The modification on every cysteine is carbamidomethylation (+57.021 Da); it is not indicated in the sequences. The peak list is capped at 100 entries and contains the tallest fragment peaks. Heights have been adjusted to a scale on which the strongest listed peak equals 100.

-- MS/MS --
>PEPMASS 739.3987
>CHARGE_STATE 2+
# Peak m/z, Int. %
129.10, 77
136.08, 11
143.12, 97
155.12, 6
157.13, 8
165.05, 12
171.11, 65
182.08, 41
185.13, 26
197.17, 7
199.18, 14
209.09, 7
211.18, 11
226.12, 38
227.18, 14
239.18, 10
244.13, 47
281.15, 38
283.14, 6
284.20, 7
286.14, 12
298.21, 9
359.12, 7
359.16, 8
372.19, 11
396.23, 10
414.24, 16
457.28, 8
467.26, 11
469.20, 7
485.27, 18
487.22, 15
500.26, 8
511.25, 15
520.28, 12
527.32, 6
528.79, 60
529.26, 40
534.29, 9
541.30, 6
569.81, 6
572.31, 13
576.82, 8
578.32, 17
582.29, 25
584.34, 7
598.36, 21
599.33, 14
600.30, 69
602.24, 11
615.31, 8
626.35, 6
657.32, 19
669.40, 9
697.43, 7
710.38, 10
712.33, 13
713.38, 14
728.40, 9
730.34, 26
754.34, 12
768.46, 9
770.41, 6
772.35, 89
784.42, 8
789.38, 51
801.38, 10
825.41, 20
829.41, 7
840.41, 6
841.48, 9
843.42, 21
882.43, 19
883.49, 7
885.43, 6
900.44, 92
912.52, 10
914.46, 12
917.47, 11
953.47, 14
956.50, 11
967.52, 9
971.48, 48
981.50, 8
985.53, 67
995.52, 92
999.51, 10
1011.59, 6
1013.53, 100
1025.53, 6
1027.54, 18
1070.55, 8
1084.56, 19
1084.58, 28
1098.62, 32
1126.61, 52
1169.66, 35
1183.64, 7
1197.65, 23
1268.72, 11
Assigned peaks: 182.08 -> y1+, 281.15 -> y2+, 171.11 -> b2+, 286.14 -> b3+, 414.24 -> b4+, 529.26 -> b5+, 600.30 -> b6+, 657.32 -> b7+, 772.35 -> b8+, 900.44 -> b9+, 1013.53 -> b10+, 1126.61 -> b11+, 1197.65 -> b12+, 599.33 -> b12++, 396.23 -> b4-H2O+, 511.25 -> b5-H2O+, 582.29 -> b6-H2O+, 754.34 -> b8-H2O+, 882.43 -> b9-H2O+, 995.52 -> b10-H2O+, 143.12 -> a2+, 572.31 -> a6+, 985.53 -> a10+, 1098.62 -> a11+, 1169.66 -> a12+, 157.13 -> internal IA-CO, 185.13 -> internal IA, 199.18 -> internal II-CO, 227.18 -> internal II, 244.13 -> internal DK, 284.20 -> internal IAV, 298.21 -> internal IIA, 359.12 -> internal DAGD, 359.16 -> internal DKD, 372.19 -> internal KDAG, 136.08 -> Y immonium
Leading candidate: GLDKDAGDKIIAVY - 99%
PTMs: none | Formula: C66H108N16O22 | Mass error: +0.3 ppm | Bonds covered: 12 of 13 | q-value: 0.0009 | Organism: Caenorhabditis elegans | Order taken from the database: G1-L2

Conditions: Sample from Caenorhabditis elegans. The sample: strain: syp-4::ha(ie29); gfp::cosa-1(meIs8); genotype: HA-tagged SYP-4, GFP-tagged COSA-1; material: meiotic nuclei from germline; time: young adult (48 hours after L1); medium: peptone-enriched nematode growth medium with E. coli OP50; treatment: bait: anti-HA antibody (SYP-4::HA); extract: anti-HA immunoprecipitation, in-gel digestion. Enzyme: chymotrypsin.